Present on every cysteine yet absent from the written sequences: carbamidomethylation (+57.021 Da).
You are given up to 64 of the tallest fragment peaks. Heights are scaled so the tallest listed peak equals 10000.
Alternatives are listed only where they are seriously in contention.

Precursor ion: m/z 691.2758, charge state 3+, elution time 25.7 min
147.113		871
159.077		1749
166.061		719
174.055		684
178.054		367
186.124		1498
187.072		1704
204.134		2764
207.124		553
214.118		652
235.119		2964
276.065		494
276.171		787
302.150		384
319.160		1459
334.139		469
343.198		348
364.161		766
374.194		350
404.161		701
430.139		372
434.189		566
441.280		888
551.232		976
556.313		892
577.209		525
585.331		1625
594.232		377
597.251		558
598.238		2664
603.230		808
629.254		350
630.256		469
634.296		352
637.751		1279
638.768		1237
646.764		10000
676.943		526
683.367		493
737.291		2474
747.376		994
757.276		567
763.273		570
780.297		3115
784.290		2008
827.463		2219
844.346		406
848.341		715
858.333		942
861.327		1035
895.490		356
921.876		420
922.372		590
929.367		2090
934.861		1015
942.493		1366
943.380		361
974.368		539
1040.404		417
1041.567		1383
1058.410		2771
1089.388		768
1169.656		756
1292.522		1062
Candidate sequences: {"(carb)-GEFKCDPHEATCYDDGK": "45%", "GEFK(carb)CDPHEATCYDDGK": "30%", "none of these": "25%"}
Precursor neutral mass: 2070.806 Da
What each peak is, assuming the first:
| m/z | ion |
|---|---|
| 646.764 | y11²⁺ |
| 780.297 | b6 |
| 235.119 | int(PH) |
| 1058.410 | y9 |
| 204.134 | y2 |
| 598.238 | y10²⁺ |
| 929.367 | y8 |
| 784.290 | y13²⁺ |
| 186.124 | y2-H2O |
| 319.160 | y3 |
| 1292.522 | y11 |
| 551.232 | int(FKCD) |
| 858.333 | y7 |
| 147.113 | y1 |
| 276.171 | int(FK) |
| 364.161 | int(PHE) |
| 848.341 | y14²⁺ |
| 404.161 | int(KCD) |
| 922.372 | y15²⁺+i |
| 763.273 | b6-NH3 |
| 757.276 | y6 |
| 434.189 | y4 |
| 597.251 | y5 |
| 207.124 | int(PH-CO) |
| 276.065 | int(CD) |
| 921.876 | y15²⁺ |
| 1040.404 | y9-H2O |

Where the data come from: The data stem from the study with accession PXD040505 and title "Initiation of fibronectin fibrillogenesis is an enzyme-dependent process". The sample under study is from Homo sapiens. Enzyme: trypsin. Method used for fragmentation: HCD.